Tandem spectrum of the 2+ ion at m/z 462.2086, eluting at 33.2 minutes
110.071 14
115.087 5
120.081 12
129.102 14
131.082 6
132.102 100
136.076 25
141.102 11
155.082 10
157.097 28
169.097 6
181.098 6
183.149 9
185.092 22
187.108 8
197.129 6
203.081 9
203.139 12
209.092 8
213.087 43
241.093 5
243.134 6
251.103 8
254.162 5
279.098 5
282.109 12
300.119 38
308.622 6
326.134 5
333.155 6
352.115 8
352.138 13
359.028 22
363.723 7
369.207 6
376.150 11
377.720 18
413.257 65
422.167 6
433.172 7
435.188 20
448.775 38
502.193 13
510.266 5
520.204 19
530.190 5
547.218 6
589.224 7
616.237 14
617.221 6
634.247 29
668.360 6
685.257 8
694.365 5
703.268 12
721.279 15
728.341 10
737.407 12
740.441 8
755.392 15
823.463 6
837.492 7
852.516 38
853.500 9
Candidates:
1) SPDYGNSAL: high
Precursor mass error: -0.6 ppm
Explained intensity: 40%
Cleavages seen: 6 of 8
Protein's organism: Homo sapiens
Stretches of unproven order: S1-P2, Y4-G5
Annotation: {"132.10": "y1", "300.12": "b3", "634.25": "b6", "157.10": "a2", "136.08": "imm. Y", "185.09": "b2", "520.20": "b5", "721.28": "b7", "616.24": "b6-H2O", "502.19": "b5-H2O", "203.14": "y2", "703.27": "b7-H2O", "282.11": "b3-H2O", "376.15": "int(PDY)", "433.17": "int(PDYG)", "617.22": "b6-NH3", "547.22": "int(PDYGN)", "422.17": "int(YGNS)"}

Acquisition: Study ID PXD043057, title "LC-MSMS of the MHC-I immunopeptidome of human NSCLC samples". Organism of origin: Homo sapiens. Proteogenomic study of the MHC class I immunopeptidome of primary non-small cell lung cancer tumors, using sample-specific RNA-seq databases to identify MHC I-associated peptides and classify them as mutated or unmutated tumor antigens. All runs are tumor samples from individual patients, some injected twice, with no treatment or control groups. The sample: material: lung tumor tissue; clinical group: non-small cell lung carcinoma; extract: MHC class I immunoprecipitation (W6/32), eluted peptides. Enzyme: none (no digestion step). Instrument for these spectra: orbitrap.